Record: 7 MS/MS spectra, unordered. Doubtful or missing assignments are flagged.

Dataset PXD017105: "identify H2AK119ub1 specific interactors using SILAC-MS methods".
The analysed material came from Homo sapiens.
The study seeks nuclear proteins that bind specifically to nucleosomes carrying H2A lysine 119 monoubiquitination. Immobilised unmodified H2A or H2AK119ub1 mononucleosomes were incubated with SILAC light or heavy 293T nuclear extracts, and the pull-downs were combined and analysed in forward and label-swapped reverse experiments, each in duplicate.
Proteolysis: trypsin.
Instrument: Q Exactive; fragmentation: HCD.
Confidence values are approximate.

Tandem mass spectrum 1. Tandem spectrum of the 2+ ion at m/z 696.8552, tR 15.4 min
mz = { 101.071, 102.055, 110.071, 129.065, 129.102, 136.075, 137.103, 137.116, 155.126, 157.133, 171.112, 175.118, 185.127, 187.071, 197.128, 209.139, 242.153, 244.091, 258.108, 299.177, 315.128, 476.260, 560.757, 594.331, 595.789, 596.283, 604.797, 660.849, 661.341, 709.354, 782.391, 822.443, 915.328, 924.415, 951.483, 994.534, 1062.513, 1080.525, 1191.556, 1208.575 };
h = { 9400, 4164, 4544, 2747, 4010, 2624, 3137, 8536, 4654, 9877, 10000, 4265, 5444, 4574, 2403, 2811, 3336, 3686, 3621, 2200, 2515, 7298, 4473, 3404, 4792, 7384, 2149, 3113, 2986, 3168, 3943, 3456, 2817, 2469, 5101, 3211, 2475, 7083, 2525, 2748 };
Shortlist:
  ALQEEIDR[Label:13C(6)15N(4)]ESGK[Label:13C(6)15N(2)], very strong, 99%
Modifications: a heavy SILAC label on R8 and a heavy SILAC label on K12
Precursor error: -3.8 ppm
Matched intensity: 55%
Peaks accounted for: 101.071 (immonium Q), 102.055 (immonium E), 137.116 (y1-H2O+), 155.126 (y1+), 157.133 (a2+), 185.127 (b2+), 258.108 (internal-QE), 299.177 (y3+), 594.331 (y5+), 595.789 (y10-H2O++), 596.283 (y10-NH3++), 604.797 (y10++), 661.341 (y11++), 709.354 (y6+), 822.443 (y7+), 951.483 (y8+), 1062.513 (y9-H2O+), 1080.525 (y9+), 1191.556 (y10-NH3+), 1208.575 (y10+)

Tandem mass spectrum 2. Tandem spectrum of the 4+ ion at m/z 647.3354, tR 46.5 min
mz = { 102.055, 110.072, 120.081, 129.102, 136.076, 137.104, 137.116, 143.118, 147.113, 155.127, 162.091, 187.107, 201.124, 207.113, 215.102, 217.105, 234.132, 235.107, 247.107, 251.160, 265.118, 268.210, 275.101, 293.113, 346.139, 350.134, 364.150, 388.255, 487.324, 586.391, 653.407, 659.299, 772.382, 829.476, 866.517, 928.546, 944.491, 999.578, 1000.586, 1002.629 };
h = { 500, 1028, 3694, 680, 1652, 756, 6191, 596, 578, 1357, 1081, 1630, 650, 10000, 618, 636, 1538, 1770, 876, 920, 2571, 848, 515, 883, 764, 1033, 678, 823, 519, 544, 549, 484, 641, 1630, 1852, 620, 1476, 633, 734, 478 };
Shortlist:
  SFDVNK[Label:13C(6)15N(2)]PGC[Carbamidomethyl]EVDDLK[Label:13C(6)15N(2)]GGVAGGSILK[Label:13C(6)15N(2)], strong, 90%
Modifications: a heavy SILAC label on K6, carbamidomethylation on C9, a heavy SILAC label on K15 and a heavy SILAC label on K25
Precursor error: -3.7 ppm
Matched intensity: 61%
Peaks accounted for: 102.055 (immonium E), 120.081 (immonium F), 137.116 (y1-H2O+), 155.127 (y1+), 187.107 (internal-DV-CO), 201.124 (internal-SI), 207.113 (a2+), 215.102 (internal-DV), 235.107 (b2+), 251.160 (internal-NK[Label:13C(6)15N(2)]), 268.210 (y2+), 350.134 (b3+), 653.407 (y7+), 866.517 (y10+), 944.491 (y19++), 1002.629 (y11+)

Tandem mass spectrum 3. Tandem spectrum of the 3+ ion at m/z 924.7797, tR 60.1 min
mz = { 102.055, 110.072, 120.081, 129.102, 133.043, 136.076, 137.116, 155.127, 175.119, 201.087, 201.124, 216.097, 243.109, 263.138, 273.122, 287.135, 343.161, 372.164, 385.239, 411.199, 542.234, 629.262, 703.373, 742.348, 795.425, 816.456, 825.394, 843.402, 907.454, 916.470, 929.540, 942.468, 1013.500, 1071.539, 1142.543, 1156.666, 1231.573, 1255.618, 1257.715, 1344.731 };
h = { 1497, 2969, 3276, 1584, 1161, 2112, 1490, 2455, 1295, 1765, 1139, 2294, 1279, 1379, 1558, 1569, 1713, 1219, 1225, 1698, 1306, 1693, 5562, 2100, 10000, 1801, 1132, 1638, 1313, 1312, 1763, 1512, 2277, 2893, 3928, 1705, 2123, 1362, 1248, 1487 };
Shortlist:
  AYHEQLTVAEITNAC[Carbamidomethyl]FEPANQMVK[Label:13C(6)15N(2)], very strong, 99%
Modifications: carbamidomethylation on C15 and a heavy SILAC label on K24
Precursor error: +1.2 ppm
Matched intensity: 73%
Peaks accounted for: 102.055 (immonium E), 110.072 (immonium H), 120.081 (immonium F), 133.043 (immonium C(cam)), 136.076 (immonium Y), 137.116 (y1-H2O+), 155.127 (y1+), 201.087 (internal-AE), 201.124 (internal-TV), 216.097 (internal-TN), 243.109 (internal-NQ), 287.135 (internal-TNA), 372.164 (b3+), 385.239 (y3+), 411.199 (internal-PANQ), 542.234 (internal-PANQM), 629.262 (b5+), 742.348 (b6+), 795.425 (y7+), 825.394 (b7-H2O+), 843.402 (b7+), 907.454 (y8-NH3+), 942.468 (b8+), 1013.500 (b9+), 1071.539 (y9+), 1142.543 (b10+), 1231.573 (y10+), 1255.618 (b11+)

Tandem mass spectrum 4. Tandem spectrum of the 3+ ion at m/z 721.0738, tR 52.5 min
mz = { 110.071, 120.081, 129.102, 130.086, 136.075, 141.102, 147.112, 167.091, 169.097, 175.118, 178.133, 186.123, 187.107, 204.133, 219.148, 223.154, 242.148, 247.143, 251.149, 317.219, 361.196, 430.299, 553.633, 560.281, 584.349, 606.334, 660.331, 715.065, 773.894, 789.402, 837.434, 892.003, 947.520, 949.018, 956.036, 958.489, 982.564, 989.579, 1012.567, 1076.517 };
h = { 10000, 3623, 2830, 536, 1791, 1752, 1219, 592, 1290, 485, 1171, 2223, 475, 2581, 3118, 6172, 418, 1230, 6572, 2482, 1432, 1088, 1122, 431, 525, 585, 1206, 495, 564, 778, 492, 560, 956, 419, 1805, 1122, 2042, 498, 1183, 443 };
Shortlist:
  HLQLAIRNDEELNK[Carbamidomethyl]LLGK, moderate, 65%
Peaks accounted for: 110.071 (immonium H), 129.102 (y1-H2O+), 130.086 (y1-NH3+), 147.112 (y1+), 186.123 (y2-H2O+), 187.107 (y2-NH3+), 204.133 (y2+), 223.154 (a2+), 242.148 (internal-LQ), 251.149 (b2+), 317.219 (y3+), 361.196 (b3-H2O+), 430.299 (y4+), 660.331 (b11++), 715.065 (parent-H2O+++), 773.894 (b13++), 892.003 (y15++), 947.520 (y16-NH3++), 956.036 (y16++), 1012.567 (y17++)

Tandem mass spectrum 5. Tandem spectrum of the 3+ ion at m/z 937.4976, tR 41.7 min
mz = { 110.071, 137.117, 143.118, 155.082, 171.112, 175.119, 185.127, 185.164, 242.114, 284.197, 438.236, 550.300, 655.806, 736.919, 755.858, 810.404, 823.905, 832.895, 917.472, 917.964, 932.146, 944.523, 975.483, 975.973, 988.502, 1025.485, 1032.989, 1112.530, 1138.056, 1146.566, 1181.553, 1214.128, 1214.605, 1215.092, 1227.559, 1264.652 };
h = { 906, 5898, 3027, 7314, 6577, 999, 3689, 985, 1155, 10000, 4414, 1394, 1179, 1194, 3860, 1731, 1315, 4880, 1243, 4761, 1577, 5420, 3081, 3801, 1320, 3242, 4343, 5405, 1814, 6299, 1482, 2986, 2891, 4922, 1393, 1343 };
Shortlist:
  AVIVK[Label:13C(6)15N(2)]NIDDGTSDR[Label:13C(6)15N(4)]PYSHALVAGIDR[Label:13C(6)15N(4)], strong, 90%
Modifications: a heavy SILAC label on K5, a heavy SILAC label on R14 and a heavy SILAC label on R26
Precursor error: -0.3 ppm
Matched intensity: 45%
Peaks accounted for: 110.071 (immonium H), 143.118 (a2+), 171.112 (b2+), 185.127 (y1+), 284.197 (b3+), 917.964 (y17++), 944.523 (y9-NH3+), 975.483 (y18++), 1032.989 (y19++), 1138.056 (y21-NH3++), 1146.566 (y21++), 1214.605 (y22++)

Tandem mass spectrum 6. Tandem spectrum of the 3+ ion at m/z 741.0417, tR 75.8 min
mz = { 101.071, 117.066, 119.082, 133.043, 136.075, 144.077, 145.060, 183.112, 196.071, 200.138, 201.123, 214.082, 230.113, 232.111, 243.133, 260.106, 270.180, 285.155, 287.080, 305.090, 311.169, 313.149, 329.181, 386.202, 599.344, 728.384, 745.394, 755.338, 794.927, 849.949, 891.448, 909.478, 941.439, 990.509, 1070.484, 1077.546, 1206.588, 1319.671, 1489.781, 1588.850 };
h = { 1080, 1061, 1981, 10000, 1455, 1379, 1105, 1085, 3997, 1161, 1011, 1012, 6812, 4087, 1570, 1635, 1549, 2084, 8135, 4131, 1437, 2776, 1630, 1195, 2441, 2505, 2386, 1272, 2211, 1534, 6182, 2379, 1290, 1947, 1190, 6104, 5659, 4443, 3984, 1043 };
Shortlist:
  GSC[Carbamidomethyl]VTQVGLLESVYEMFR[Label:13C(6)15N(4)]K[Label:13C(6)15N(2)], very strong, 99%
Modifications: carbamidomethylation on C3, a heavy SILAC label on R18 and a heavy SILAC label on K19
Precursor error: -0.2 ppm
Matched intensity: 85%
Peaks accounted for: 101.071 (immonium Q), 117.066 (a2+), 133.043 (immonium C(cam)), 136.075 (immonium Y), 145.060 (b2+), 183.112 (internal-VT-H2O), 201.123 (internal-VT), 230.113 (internal-TQ), 232.111 (internal-C[Carbamidomethyl]V-CO), 243.133 (internal-LE), 260.106 (internal-C[Carbamidomethyl]V), 270.180 (internal-VGL), 285.155 (internal-QVG), 287.080 (b3-H2O+), 305.090 (b3+), 311.169 (internal-VTQ-H2O), 329.181 (internal-VTQ), 386.202 (internal-TQVG), 599.344 (y4+), 728.384 (y5+), 745.394 (y12++), 794.927 (y13++), 849.949 (y14-H2O++), 891.448 (y6+), 909.478 (y15++), 990.509 (y7+), 1077.546 (y8+), 1206.588 (y9+), 1319.671 (y10+), 1489.781 (y12+), 1588.850 (y13+)

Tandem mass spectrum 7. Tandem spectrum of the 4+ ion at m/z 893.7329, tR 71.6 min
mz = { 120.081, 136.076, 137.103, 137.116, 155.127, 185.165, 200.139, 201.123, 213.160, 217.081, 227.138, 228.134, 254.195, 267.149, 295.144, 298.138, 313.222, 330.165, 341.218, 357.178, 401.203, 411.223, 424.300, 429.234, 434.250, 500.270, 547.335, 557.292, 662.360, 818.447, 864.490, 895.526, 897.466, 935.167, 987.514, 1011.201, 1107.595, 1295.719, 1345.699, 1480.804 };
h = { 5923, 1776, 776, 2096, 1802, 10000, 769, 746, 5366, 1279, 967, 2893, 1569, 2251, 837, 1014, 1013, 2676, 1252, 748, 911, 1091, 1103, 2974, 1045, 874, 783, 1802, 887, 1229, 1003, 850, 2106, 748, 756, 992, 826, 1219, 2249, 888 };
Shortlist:
  VITDIAGVIPAEK[Label:13C(6)15N(2)]IDGVFAAC[Carbamidomethyl]QSGSFDK[Label:13C(6)15N(2)]LEAVVK[Label:13C(6)15N(2)], weak, 60%
Peaks accounted for: 120.081 (immonium F), 137.116 (y1-H2O+), 155.127 (y1+), 185.165 (a2+), 213.160 (b2+), 217.081 (internal-TD), 228.134 (internal-AGV), 254.195 (y2+), 298.138 (internal-PAE), 330.165 (internal-ITD), 341.218 (internal-IAGV), 357.178 (internal-DIAG), 401.203 (internal-TDIA), 411.223 (b4-H2O+), 424.300 (y4+), 429.234 (b4+), 434.250 (internal-PAEK[Label:13C(6)15N(2)]), 547.335 (internal-PAEK[Label:13C(6)15N(2)]I), 662.360 (internal-PAEK[Label:13C(6)15N(2)]ID), 897.466 (y25+++), 935.167 (y26+++), 1295.719 (y12+), 1345.699 (y25++)